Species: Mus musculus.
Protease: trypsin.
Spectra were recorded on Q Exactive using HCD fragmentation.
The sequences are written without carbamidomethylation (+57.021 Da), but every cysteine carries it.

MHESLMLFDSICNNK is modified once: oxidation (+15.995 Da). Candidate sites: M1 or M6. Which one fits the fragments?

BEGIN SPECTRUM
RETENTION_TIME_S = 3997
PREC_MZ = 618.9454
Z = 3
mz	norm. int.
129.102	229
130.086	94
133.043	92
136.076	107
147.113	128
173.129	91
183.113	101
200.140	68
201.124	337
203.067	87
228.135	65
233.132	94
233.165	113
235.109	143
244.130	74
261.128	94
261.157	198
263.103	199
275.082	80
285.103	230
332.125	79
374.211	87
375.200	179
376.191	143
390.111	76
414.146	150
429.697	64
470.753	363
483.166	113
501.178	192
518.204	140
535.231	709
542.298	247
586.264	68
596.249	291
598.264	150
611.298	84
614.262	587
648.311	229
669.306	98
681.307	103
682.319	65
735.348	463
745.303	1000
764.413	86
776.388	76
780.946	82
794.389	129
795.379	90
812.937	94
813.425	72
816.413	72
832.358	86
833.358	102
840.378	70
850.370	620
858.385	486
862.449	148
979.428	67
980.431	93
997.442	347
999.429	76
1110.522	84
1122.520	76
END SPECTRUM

Placement on M1 fits b2 at 285.103, b4 at 501.178 and b5 at 614.262; placement on M6 does not. The answer is M1, corresponding to M(+15.99)HESLMLFDSICNNK.

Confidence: 0.99
Assignments:
b6	745.30
y4	535.23
y7	850.37
b5	614.26
b7	858.39
y6	735.35
y8	997.44
int SL	201.12
b5-H2O	596.25
b2	285.10
y1-H2O	129.10
y5	648.31
int FD	263.10
y2	261.16
b4	501.18
y3	375.20
b3	414.15
int FD-CO	235.11
y4-NH3	518.20
b7-CH4SO	794.39
y1	147.11
b4-H2O	483.17
b6-CH4SO	681.31
int SL-H2O	183.11
y1-NH3	130.09
imm(C(cam))	133.04
int SL-CO	173.13
int DS	203.07
y7-H2O	832.36
y9	1110.52
int CN	275.08
y2-NH3	244.13
b7-H2O	840.38
a5	586.26
y8-H2O	979.43
b7²⁺	429.70